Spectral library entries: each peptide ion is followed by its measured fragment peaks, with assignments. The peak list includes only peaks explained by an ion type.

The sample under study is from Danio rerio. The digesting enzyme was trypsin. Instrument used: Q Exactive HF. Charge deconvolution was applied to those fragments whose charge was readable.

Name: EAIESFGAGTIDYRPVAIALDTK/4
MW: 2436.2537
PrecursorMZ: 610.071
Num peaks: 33
169.133 102 int. PV-28
171.113 139 int. VA
173.092 128 a2
183.076 108 b2-18
185.128 114 int. AI
187.144 186 int. TI-28
197.130 86 int. PV
199.071 74 int. ES-18
201.086 136 b2
205.097 62 int. FG
207.113 296 int. SF-28
215.139 237 int. TI
217.082 85 int. ES
230.149 63 y2-18
235.107 109 int. SF
243.135 202 int. IE
248.161 573 y2
268.166 189 int. PVA
296.159 178 b3-18
363.188 116 y3
547.306 370 y5
731.427 126 y7
734.331 81 b7
843.462 76 y16-18(2+)
880.971 57 y17(2+)
946.006 81 y18-17(2+)
1246.718 987 y11
1361.741 999 y12
1474.829 582 y13
1575.871 156 y14
1614.883 419 y15-18
1632.904 569 y15
1742.943 815 y17-18
Reliability: 99%

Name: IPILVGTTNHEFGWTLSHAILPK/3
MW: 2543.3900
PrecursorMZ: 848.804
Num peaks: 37
183.150 635 a2
187.145 58 int. TL-28
197.129 52 int. TL-18
199.180 75 int. IL-28
201.123 158 int. LS
211.145 768 b2
213.160 60 int. LV
215.138 105 int. TL
226.155 153 y2-18
227.177 85 int. IL
244.166 663 y2
258.145 62 int. VGT
324.228 823 b3
357.253 199 y3
409.316 68 a4
423.296 185 int. PILV
437.312 208 b4
470.333 64 y4
508.388 75 a5
536.382 97 b5
541.368 45 y5
588.326 83 b11(2+)
765.461 69 y7
818.433 55 y14(2+)
875.446 92 y15(2+)
979.595 223 y9
996.498 59 y18-17(2+)
1005.022 345 y18(2+)
1038.041 185 b19(2+)
1046.047 91 y19-17(2+)
1222.682 281 y11
1369.754 340 y12
1952.000 152 y17
2108.089 999 y19
2188.124 356 b20
2221.176 832 y20
2431.318 511 y22
Reliability: 99%

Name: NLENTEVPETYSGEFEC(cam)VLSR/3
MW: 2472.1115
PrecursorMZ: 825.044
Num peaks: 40
173.129 130 int. LS-28
175.120 386 y1
185.165 125 int. VL-28
197.129 104 int. VP
199.109 135 int. PE-28
200.140 260 a2
201.124 144 int. LS
213.161 78 int. VL
215.139 96 int. LE-28
216.099 124 int. NT
227.103 269 int. PE
228.135 281 b2
229.119 81 int. EV
243.133 78 int. LE
244.094 132 int. EN
262.151 316 y2
310.142 231 int. PET-18
328.152 225 int. PET
357.173 138 b3
375.232 344 y3
474.300 106 y4
634.337 370 y5
683.306 88 b6-18
684.289 118 b6-17
701.315 182 b6
745.356 133 y6-18
763.367 447 y6
782.377 210 b7-18
783.350 399 b7-17
800.376 358 b7
910.447 731 y7
1039.490 256 y8
1096.516 937 y9
1109.518 109 b10-18
1127.509 312 b10
1183.549 999 y10
1346.605 243 y11
1447.660 137 y12
1655.745 149 y14-18
1673.759 190 y14
Reliability: 99%